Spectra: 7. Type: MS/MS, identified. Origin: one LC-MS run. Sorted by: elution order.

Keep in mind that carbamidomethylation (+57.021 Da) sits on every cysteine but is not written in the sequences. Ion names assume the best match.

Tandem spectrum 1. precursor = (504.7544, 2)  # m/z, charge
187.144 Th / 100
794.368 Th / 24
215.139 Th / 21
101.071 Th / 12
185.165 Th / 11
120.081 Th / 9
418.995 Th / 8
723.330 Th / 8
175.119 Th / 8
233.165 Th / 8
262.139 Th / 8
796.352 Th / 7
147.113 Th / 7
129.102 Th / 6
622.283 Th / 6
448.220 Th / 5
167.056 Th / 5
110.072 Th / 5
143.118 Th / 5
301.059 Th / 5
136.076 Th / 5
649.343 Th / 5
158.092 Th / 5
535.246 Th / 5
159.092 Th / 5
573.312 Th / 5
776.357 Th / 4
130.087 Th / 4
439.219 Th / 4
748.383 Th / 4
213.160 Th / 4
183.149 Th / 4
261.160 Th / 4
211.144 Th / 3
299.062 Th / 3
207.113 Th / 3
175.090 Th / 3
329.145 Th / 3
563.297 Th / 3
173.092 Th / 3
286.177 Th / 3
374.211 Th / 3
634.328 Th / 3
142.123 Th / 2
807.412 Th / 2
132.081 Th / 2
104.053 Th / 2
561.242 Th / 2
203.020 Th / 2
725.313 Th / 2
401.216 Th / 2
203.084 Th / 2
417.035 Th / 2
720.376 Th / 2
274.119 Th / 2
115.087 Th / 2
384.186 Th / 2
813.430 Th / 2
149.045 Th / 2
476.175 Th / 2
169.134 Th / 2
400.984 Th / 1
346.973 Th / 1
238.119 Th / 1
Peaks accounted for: 129.102 (y1-H2O); 130.087 (y1-NH3); 147.113 (y1); 159.092 (Imm-W); 173.092 (internal-AT); 187.144 (a2); 215.139 (b2); 262.139 (y2); 274.119 (internal-SW); 286.177 (b3); 448.220 (y3); 476.175 (internal-SSWD); 535.246 (y4); 622.283 (y5); 723.330 (y6); 776.357 (y7-H2O); 794.368 (y7)
Peptide call: TLATSSWDK
Match probability: 0.99
Molecular formula: C44H69N11O16
Precursor mass error: +1.9 ppm
Share of listed intensity explained: 54%
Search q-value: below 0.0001
Source protein: Nephrocystin 3-like N-terminal domain-containing protein (CHLRE_01g039500v5, A0A2K3E799)

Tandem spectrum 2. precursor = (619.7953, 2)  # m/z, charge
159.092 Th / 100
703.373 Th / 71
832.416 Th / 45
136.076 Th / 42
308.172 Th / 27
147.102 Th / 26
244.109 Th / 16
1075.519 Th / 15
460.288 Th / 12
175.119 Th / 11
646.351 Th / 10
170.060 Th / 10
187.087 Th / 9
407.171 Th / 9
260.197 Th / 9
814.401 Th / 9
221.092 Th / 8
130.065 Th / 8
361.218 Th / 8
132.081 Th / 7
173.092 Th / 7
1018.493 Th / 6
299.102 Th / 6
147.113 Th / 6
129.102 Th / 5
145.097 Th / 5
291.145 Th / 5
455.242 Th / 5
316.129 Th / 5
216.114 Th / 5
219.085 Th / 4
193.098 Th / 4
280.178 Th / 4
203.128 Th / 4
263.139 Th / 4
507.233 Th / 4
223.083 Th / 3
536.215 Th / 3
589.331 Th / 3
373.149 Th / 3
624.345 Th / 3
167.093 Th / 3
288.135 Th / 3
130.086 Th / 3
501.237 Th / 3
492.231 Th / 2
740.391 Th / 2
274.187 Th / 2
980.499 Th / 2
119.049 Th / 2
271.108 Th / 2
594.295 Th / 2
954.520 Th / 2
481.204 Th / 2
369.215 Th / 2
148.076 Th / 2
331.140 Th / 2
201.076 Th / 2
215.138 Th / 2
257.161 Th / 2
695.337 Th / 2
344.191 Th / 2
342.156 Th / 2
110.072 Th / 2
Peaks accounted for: 136.076 (Imm-Y); 159.092 (Imm-W); 175.119 (y1); 193.098 (a2); 216.114 (internal-GW-CO); 221.092 (b2); 244.109 (internal-GW); 257.161 (y2-NH3); 274.187 (y2); 288.135 (internal-WE-CO); 316.129 (internal-WE); 344.191 (y3-NH3); 361.218 (y3); 373.149 (internal-GWE); 407.171 (b3); 460.288 (y4); 501.237 (y9-NH3^2); 536.215 (b4); 589.331 (y5); 646.351 (y6); 703.373 (y7); 814.401 (y8-H2O); 832.416 (y8); 1018.493 (y9); 1075.519 (y10)
Peptide call: YGWEGGEVSVR
Match probability: 0.99
Molecular formula: C55H79N15O18
Precursor mass error: +2.7 ppm
Share of listed intensity explained: 67%
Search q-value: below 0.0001
Source protein: Dynein axonemal heavy chain 7 (CHLRE_05g244250v5, A0A2K3DSC5)

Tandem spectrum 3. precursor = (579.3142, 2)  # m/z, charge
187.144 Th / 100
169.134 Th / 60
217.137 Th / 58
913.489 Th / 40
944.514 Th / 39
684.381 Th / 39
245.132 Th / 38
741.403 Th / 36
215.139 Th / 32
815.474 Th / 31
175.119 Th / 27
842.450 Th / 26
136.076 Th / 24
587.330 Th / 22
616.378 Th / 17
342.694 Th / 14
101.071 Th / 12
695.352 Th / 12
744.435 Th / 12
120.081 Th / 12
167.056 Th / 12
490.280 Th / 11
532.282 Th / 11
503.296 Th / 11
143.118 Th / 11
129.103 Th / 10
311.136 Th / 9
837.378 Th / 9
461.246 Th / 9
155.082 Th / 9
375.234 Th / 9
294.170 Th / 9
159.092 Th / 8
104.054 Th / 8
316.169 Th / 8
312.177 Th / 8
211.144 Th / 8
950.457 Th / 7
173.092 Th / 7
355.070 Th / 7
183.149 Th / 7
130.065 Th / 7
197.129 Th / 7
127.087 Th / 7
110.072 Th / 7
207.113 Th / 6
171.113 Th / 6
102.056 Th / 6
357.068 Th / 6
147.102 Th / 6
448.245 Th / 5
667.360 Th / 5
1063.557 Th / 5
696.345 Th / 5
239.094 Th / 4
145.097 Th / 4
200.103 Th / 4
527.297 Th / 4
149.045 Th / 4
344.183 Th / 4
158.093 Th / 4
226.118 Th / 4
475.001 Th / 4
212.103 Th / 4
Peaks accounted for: 104.054 (Imm-M); 120.081 (Imm-F); 158.093 (y1-NH3); 175.119 (y1); 217.137 (a2); 245.132 (b2); 294.170 (y5^2); 316.169 (b3); 342.694 (y6^2); 448.245 (y9-H2O^2); 490.280 (y4); 587.330 (y5); 667.360 (y6-NH3); 684.381 (y6); 741.403 (y7); 842.450 (y8); 913.489 (y9)
Peptide call: LMATGPPPFAR
Match probability: 0.99
Molecular formula: C53H84N14O13S
Precursor mass error: +6.5 ppm
Share of listed intensity explained: 38%
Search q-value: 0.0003
Source protein: Uncharacterized protein (CHLRE_15g636600v5, A0A2K3CWI5)
Another precursor seems to contribute: TLEAQLQSLR (2+), giving 215.139 (b2); 344.183 (b3); 375.234 (y3); 503.296 (y4); 616.378 (y5); 744.435 (y6); 815.474 (y7); 944.514 (y8)

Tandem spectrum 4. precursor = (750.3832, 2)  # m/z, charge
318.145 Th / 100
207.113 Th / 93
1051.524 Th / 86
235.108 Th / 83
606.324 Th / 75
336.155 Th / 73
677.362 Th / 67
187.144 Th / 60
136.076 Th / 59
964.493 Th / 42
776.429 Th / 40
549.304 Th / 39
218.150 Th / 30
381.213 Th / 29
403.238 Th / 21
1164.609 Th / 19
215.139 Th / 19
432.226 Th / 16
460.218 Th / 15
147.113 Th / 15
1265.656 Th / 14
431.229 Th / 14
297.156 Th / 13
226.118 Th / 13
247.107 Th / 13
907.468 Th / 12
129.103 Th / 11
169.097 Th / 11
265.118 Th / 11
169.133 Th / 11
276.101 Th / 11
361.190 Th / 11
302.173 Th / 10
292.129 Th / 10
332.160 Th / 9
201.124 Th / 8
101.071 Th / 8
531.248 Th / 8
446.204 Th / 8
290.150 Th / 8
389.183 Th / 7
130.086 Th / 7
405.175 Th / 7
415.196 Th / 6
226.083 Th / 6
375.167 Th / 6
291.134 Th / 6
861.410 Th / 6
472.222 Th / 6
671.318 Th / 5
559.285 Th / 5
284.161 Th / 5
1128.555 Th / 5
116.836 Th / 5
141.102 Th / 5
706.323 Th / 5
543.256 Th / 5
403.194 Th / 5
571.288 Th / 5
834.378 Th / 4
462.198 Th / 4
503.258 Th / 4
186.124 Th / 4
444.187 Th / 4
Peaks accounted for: 129.103 (y1-H2O); 130.086 (y1-NH3); 136.076 (Imm-Y); 141.102 (internal-PA-CO); 147.113 (y1); 169.097 (internal-PA); 187.144 (internal-TI-CO); 201.124 (y2-NH3); 207.113 (a2); 215.139 (internal-TI); 218.150 (y2); 226.118 (internal-AGP); 235.108 (b2); 247.107 (internal-YT-H2O); 265.118 (internal-YT); 276.101 (internal-SGM); 284.161 (internal-TIS-H2O); 297.156 (internal-AGPA); 302.173 (internal-TIS); 318.145 (b3-H2O); 332.160 (internal-PAY); 336.155 (b3); 375.167 (internal-SGMV); 381.213 (y3); 389.183 (internal-ISGM); 403.194 (internal-PAYA); 431.229 (b4-H2O); 549.304 (y5); 606.324 (y6); 677.362 (y7); 706.323 (b7-H2O); 776.429 (y8); 907.468 (y9); 964.493 (y10); 1051.524 (y11); 1164.609 (y12); 1265.656 (y13)
Peptide call: AYTISGMVAGPAYAK
Match probability: 0.90
Molecular formula: C68H106N16O20S
Precursor mass error: +1.9 ppm
Share of listed intensity explained: 85%

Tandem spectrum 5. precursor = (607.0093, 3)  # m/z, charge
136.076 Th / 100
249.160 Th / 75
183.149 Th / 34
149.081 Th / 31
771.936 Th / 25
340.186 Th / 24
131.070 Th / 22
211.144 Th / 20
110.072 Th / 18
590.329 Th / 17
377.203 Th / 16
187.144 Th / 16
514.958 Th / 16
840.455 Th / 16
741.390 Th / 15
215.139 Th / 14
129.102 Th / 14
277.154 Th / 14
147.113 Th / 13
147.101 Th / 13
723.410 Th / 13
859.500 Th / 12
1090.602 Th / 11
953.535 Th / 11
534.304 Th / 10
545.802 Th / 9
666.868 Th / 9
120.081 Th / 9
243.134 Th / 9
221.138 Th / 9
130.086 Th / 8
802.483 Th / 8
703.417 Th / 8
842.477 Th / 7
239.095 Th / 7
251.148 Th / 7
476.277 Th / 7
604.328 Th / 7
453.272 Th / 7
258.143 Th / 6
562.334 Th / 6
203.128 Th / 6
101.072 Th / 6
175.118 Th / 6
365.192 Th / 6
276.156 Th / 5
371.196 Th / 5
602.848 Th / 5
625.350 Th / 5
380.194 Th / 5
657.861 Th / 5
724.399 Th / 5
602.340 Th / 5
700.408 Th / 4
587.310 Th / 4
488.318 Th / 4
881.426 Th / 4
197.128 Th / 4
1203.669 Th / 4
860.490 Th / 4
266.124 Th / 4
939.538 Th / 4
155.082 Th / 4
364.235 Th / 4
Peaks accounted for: 101.072 (Imm-Q); 110.072 (Imm-H); 129.102 (y1-H2O); 130.086 (y1-NH3); 136.076 (Imm-Y); 147.113 (y1); 183.149 (internal-PL-CO); 211.144 (internal-PL); 215.139 (internal-LE-CO); 243.134 (internal-LE); 249.160 (a2); 251.148 (internal-LH); 258.143 (y2-H2O); 266.124 (internal-HQ); 276.156 (y2); 277.154 (b2); 340.186 (internal-PLE); 364.235 (internal-LHI); 365.192 (internal-VHQ); 371.196 (y6^2); 377.203 (y3); 380.194 (internal-ELH); 453.272 (internal-PLEL); 476.277 (y4); 514.958 (y13^3); 545.802 (y9^2); 587.310 (y5-NH3); 590.329 (internal-PLELH); 602.340 (y10^2); 604.328 (y5); 657.861 (y11-H2O^2); 666.868 (y11^2); 703.417 (internal-PLELHI); 723.410 (y12^2); 741.390 (y6); 771.936 (y13^2); 840.455 (y7); 953.535 (y8); 1090.602 (y9); 1203.669 (y10)
Peptide call: IYPLELHIVHQVTEK
Match probability: 0.99
Molecular formula: C85H135N21O23
Precursor mass error: +1.2 ppm
Share of listed intensity explained: 74%
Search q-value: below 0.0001
Source protein: Carbonic anhydrase 1 (CAH1, P20507)

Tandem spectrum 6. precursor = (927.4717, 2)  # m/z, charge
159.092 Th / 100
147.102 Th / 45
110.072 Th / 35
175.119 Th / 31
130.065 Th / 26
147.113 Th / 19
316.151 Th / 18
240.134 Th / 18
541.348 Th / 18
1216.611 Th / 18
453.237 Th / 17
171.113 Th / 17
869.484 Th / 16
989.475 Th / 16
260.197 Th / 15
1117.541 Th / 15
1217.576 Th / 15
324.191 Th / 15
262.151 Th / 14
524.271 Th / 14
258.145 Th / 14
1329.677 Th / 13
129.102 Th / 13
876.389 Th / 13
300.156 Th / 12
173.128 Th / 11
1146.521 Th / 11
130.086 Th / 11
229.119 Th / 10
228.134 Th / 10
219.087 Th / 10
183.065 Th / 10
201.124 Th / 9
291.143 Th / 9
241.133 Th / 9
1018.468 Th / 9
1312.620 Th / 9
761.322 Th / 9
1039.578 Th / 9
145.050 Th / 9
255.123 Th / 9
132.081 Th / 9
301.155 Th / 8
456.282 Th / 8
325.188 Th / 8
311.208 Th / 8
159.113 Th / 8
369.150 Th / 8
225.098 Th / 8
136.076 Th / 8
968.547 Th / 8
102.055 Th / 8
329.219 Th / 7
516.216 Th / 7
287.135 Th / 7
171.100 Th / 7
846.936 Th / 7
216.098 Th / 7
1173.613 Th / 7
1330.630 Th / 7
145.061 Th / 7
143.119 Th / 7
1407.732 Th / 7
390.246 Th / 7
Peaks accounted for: 102.055 (Imm-E); 129.102 (y1-H2O); 130.086 (y1-NH3); 147.113 (y1); 324.191 (b3); 453.237 (b4); 524.271 (b5); 761.322 (y7); 1018.468 (y9); 1146.521 (y10); 1173.613 (b11-NH3); 1217.576 (y11)
Peptide call: [Gln->pyro-Glu]-QLVEALAQTRPGEDESK
Match probability: 0.90
Molecular formula: C78H128N22O30
Precursor mass error: +6.6 ppm
Share of listed intensity explained: 17%
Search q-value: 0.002
Source protein: Uncharacterized protein (CHLRE_03g156700v5, A0A2K3DW27)

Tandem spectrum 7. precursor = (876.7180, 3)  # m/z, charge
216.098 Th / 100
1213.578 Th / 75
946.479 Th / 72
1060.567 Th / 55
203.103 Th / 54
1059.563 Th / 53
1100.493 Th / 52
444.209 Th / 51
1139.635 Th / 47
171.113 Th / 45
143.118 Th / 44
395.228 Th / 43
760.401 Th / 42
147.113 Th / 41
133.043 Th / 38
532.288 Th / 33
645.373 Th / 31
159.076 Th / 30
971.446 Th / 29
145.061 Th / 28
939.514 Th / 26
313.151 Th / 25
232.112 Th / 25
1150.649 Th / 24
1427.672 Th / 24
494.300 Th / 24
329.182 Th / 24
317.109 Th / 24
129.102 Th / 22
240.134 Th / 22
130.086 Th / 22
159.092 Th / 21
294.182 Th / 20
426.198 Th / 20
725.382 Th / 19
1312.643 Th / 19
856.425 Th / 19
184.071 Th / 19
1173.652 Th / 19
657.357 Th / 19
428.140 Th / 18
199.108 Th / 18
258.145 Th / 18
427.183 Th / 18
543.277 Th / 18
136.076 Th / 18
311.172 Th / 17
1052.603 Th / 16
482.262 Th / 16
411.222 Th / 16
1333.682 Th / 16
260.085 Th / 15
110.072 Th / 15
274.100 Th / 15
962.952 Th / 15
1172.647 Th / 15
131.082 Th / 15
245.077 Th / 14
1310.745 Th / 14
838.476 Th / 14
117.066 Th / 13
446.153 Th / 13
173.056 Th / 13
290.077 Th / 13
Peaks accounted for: 110.072 (Imm-H); 117.066 (a2); 129.102 (y1-H2O); 130.086 (y1-NH3); 133.043 (Imm-C(cam)); 145.061 (b2); 147.113 (y1); 159.092 (Imm-W); 184.071 (b3-H2O); 240.134 (internal-VSA-H2O); 258.145 (internal-VSA); 294.182 (y2); 317.109 (b4); 395.228 (y3); 428.140 (b5-H2O); 446.153 (b5); 532.288 (y4); 645.373 (y5); 760.401 (y6); 946.479 (y7); 1059.563 (y8); 1060.567 (y8 13C); 1172.647 (y9); 1173.652 (y9 13C)
Peptide call: GSGDECVSASSDGSCILWDLHTFK
Match probability: 0.99
Molecular formula: C110H166N30O41S2
Precursor mass error: +2.0 ppm
Share of listed intensity explained: 39%
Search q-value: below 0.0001

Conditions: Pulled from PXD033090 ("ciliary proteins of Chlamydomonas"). Sample from Chlamydomonas reinhardtii. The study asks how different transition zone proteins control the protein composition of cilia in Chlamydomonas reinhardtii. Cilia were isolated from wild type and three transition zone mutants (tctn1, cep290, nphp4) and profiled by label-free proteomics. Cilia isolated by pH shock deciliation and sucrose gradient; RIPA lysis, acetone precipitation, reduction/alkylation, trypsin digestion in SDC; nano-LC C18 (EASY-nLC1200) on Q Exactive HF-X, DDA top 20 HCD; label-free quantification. Sample conditions: strain: 21gr (CC-1690, mt+); genotype: wild type; material: cilia. Proteins were proteolysed with trypsin. Fragment ions were generated by HCD.